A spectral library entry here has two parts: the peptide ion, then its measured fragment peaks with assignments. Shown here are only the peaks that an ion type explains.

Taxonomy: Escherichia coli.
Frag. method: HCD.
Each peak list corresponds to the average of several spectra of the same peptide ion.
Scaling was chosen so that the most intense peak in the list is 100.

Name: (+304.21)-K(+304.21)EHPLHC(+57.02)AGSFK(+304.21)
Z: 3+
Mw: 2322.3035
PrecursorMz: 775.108
Ion m/z, Rel. Int. [%], Annotation
110.072, 100, imm. H
451.317, 57, y1
502.310, 56, b3++
305.211, 52, whole tag
1003.616, 28, b3
747.400, 26, b7-NH3++
973.509, 25, y6
742.441, 24, y4
813.483, 24, y5
737.509, 22, b1
866.549, 20, b2
433.784, 16, b2++
607.383, 16, b5++
660.857, 14, y9++
555.789, 14, y7++
975.615, 14, a3
1320.702, 13, y9
1110.560, 13, y7
598.390, 13, y2
Match confidence: confident, 99%